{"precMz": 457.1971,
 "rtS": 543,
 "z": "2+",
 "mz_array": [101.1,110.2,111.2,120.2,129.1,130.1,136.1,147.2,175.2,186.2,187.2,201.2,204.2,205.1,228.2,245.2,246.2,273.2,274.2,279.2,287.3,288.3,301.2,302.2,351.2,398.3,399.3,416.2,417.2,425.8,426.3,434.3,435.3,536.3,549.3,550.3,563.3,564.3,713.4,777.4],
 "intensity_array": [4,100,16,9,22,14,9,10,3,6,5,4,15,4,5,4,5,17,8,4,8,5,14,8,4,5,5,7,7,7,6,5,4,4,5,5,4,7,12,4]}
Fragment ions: y1 147.2 | y2 204.2 | y3 351.2 | b2 301.2 | b3 416.2 | b4 563.3 | y1-H2O 129.1 | y2-H2O 186.2 | b3-H2O 398.3 | a2 273.2 | F immonium 120.2 | Y immonium 136.1
Best candidate: HYDFM[Oxidation]GK (99%)
Mods: oxidation on M5
Elemental formula: C41H56N10O12S
Calculated mass: 912.3800 Da
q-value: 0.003
Protein: Hemocytin isoform X1 (LOC411597, A0A7M7GRN2)
Organism: Apis mellifera

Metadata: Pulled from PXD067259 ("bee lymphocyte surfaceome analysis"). Species: Apis mellifera. Sample conditions: material: hemocytes; extract: cell-surface tryptic shaving peptides. The protein sample was treated with trypsin for digestion. MS2 spectra: HCD, acquired on Orbitrap Exploris 240. Fragments were measured at unit resolution, so match them within 0.5 m/z.